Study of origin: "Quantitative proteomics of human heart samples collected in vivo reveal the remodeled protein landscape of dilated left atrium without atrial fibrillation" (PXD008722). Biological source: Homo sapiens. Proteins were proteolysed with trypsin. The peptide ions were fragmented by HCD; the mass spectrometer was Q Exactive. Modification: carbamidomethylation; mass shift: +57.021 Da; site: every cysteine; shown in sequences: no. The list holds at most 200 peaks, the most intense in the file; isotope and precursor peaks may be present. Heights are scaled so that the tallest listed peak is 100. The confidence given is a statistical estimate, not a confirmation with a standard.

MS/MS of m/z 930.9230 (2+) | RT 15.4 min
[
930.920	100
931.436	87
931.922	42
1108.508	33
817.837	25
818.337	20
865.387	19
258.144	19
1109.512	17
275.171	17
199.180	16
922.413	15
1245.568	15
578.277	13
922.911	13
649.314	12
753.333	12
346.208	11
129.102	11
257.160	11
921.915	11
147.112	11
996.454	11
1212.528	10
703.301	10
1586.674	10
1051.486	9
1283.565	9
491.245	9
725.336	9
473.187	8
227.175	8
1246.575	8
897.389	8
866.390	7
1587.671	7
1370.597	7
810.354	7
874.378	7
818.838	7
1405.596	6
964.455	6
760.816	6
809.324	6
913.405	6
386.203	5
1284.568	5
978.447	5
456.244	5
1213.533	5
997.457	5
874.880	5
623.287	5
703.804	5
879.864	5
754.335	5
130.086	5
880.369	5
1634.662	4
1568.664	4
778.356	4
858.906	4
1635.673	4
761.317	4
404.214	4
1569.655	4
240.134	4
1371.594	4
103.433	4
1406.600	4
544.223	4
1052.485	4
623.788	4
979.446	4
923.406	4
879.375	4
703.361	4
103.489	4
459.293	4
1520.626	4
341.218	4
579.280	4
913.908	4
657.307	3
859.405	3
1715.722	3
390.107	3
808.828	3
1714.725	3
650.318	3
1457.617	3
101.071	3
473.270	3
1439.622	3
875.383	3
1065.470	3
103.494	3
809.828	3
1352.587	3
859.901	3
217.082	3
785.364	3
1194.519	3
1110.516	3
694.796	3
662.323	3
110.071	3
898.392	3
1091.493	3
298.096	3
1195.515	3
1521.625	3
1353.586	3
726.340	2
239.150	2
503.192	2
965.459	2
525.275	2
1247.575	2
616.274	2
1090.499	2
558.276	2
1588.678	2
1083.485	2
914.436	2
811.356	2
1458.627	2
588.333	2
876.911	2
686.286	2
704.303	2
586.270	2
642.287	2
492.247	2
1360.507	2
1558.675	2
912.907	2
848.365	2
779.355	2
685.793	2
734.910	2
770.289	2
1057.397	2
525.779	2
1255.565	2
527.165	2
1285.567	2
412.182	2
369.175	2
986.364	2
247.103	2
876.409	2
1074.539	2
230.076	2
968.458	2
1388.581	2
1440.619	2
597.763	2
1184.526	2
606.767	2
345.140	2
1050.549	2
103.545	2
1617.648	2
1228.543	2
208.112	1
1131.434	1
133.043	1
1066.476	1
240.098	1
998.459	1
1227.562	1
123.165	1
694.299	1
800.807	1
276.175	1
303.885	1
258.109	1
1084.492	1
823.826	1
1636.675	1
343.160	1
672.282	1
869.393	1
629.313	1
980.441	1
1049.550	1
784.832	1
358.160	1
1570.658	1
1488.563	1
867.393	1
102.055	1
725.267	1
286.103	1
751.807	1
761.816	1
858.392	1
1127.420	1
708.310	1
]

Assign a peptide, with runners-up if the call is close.
#1 LINDCHGSVSEASSEQK: 99%

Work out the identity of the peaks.
ion	m/z
imm. Q	101.071
imm. E	102.055
imm. H	110.071
y1-H2O	129.102
y1-NH3	130.086
imm. C(cam)	133.043
y1	147.112
a2	199.180
internal SE	217.082
b2	227.175
internal ND	230.076
internal EQ-H2O	240.098
y2-H2O	257.160
internal EQ	258.109
y2-NH3	258.144
y2	275.171
y2 M+1	276.175
internal CH	298.096
b3	341.218
internal IND	343.160
internal SEQ	345.140
y3-H2O	386.203
internal NDC	390.107
y3	404.214
b4	456.244
y4	491.245
y4 M+1	492.247
internal INDC	503.192
internal NDCH	527.165
y5	578.277
y5 M+1	579.280
b11-H2O 2+	597.763
b11 2+	606.767
b5	616.274
y12 2+	623.287
y12 2+ M+1	623.788
b12 2+	642.287
y6	649.314
y6 M+1	650.318
y13-H2O 2+	694.299
y13 2+	703.301
y13 2+ M+1	703.804
y13 2+ M+2	704.303
a6	725.336
a6 M+1	726.340
y14-H2O 2+	751.807
b6	753.333
b6 M+1	754.335
y14 2+	760.816
y14 2+ M+1	761.317
y14 2+ M+2	761.816
y7	778.356
y7 M+1	779.355
b15-H2O 2+	784.832
y15-H2O 2+	808.828
y15-NH3 2+	809.324
y15-NH3 2+ M+1	809.828
b7	810.354
b7 M+1	811.356
y15 2+	817.837
y15 2+ M+1	818.337
y15 2+ M+2	818.838
y8-NH3	848.365
y8	865.387
y8 M+1	866.390
y8 M+2	867.393
a8	869.393
y16 2+	874.378
y16 2+ M+1	874.880
y16 2+ M+2	875.383
b8-H2O	879.375
b8	897.389
b8 M+1	898.392
parent-H2O 2+	921.915
parent-NH3 2+	922.413
parent-NH3 2+ M+1	922.911
parent-NH3 2+ M+2	923.406
parent 2+	930.920
y9	964.455
y9 M+1	965.459
a9	968.458
b9-H2O	978.447
b9-H2O M+1	979.446
b9-H2O M+2	980.441
b9	996.454
b9 M+1	997.457
b9 M+2	998.459
y10	1051.486
y10 M+1	1052.485
b10-H2O	1065.470
b10-H2O M+1	1066.476
b10	1083.485
b10 M+1	1084.492
y11-H2O	1090.499
y11-H2O M+1	1091.493
y11	1108.508
y11 M+1	1109.512
y11 M+2	1110.516
a11	1184.526
b11-H2O	1194.519
b11-H2O M+1	1195.515
b11	1212.528
b11 M+1	1213.533
y12-H2O	1227.562
y12-NH3	1228.543
y12	1245.568
y12 M+1	1246.575
y12 M+2	1247.575
a12	1255.565
b12	1283.565
b12 M+1	1284.568
b12 M+2	1285.567
b13-H2O	1352.587
b13-H2O M+1	1353.586
b13	1370.597
b13 M+1	1371.594
y13-NH3	1388.581
y13	1405.596
y13 M+1	1406.600
b14-H2O	1439.622
b14-H2O M+1	1440.619
b14	1457.617
b14 M+1	1458.627
y14	1520.626
y14 M+1	1521.625
a15	1558.675
b15-H2O	1568.664
b15-H2O M+1	1569.655
b15-H2O M+2	1570.658
b15	1586.674
b15 M+1	1587.671
b15 M+2	1588.678
y15-NH3	1617.648
y15	1634.662
y15 M+1	1635.673
y15 M+2	1636.675
b16	1714.725
b16 M+1	1715.722

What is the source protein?
Lipopolysaccharide-responsive and beige-like anchor protein (LRBA, P50851), residues 1224 to 1240.

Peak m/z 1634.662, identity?
m/z 1634.662 is y15: the last 15 residues (NDCHGSVSEASSEQK), charge 1+.